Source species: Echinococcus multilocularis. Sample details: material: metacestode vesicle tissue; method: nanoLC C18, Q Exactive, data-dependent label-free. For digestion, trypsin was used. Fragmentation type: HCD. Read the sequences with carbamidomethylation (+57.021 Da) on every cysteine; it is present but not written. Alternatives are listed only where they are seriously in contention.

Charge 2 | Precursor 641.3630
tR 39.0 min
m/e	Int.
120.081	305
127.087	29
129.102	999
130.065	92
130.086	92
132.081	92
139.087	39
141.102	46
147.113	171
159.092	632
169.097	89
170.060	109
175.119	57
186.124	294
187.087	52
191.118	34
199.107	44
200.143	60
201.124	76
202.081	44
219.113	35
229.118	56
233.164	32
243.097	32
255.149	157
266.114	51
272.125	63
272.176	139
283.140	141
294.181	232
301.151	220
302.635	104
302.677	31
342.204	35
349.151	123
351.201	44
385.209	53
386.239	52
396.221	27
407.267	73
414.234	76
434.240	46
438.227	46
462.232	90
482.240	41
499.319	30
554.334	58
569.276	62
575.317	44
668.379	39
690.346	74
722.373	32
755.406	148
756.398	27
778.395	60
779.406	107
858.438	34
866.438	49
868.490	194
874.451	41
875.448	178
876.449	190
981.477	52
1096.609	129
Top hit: GKDILSNFLFK
Certainty: firm
Other contenders: none
Modified residues: none
Theoretical neutral mass: 1280.7129 Da
Matched intensity: 58%
Protein: GMP synthase (glutamine-hydrolyzing) (EmuJ_001198000, A0A068XUU5)
Residues: 176-186
Taxon: Echinococcus multilocularis
Residues whose order the peaks leave open: G1-K2
Annotation:
147.113	y1
294.181	y2
407.267	y3
554.334	y4
668.379	y5
755.406	y6
868.490	y7
1096.609	y9
186.124	b2
301.151	b3
414.234	b4
875.448	b8
438.227	b8++
129.102	y1-H2O
130.086	y1-NH3
169.097	b2-NH3
283.140	b3-H2O
396.221	b4-H2O
858.438	b8-NH3
386.239	a4
342.204	int(DIL)
349.151	int(SNF)
462.232	int(LSNF)
120.081	imm F
876.449	b8 isotope